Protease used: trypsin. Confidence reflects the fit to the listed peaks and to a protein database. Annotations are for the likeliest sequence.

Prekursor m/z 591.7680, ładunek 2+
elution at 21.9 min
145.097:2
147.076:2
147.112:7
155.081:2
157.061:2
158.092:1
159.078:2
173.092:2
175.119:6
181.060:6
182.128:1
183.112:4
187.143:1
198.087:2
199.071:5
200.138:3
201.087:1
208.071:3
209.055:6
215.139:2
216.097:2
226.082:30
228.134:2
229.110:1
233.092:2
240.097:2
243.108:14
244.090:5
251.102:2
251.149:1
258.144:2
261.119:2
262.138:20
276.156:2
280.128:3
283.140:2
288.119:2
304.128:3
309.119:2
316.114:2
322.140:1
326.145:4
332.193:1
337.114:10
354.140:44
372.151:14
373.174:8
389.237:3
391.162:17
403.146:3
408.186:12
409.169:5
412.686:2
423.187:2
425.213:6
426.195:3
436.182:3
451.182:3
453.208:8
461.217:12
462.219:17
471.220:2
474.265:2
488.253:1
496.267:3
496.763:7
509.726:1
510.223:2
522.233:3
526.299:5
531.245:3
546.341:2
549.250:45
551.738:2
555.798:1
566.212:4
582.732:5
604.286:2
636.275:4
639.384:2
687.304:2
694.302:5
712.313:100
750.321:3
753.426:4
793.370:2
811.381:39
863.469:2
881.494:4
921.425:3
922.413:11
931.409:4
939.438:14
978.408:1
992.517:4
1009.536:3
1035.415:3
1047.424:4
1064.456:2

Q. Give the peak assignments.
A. {"147.11": "y1", "262.14": "y2", "462.22": "y4", "549.25": "y5", "712.31": "y6", "811.38": "y7", "939.44": "y8", "244.09": "b2", "372.15": "b3", "471.22": "b4", "373.17": "y3-18", "531.25": "y5-18", "694.30": "y6-18", "793.37": "y7-18", "921.43": "y8-18", "922.41": "y8-17", "461.22": "y8-18^2+", "226.08": "b2-18", "354.14": "b3-18", "453.21": "b4-18", "216.10": "a2", "159.08": "internal SA", "173.09": "internal AE-28", "200.14": "internal QV-28", "201.09": "internal AE", "228.13": "internal QV", "233.09": "internal YS-18", "243.11": "internal NQ", "251.10": "internal YS", "288.12": "internal SAE", "304.13": "internal YSA-18", "316.11": "internal AED", "322.14": "internal YSA", "403.15": "internal SAED", "451.18": "internal YSAE"}

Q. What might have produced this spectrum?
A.
  ENQVYSAEDK | 0.99

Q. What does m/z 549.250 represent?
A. The signal at m/z 549.250 corresponds to y5, namely the last 5 residues (SAEDK), charge 1+.

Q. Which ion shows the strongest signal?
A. The peak at m/z 712.313 comes from y6, that is, the last 6 residues (YSAEDK), charge 1+.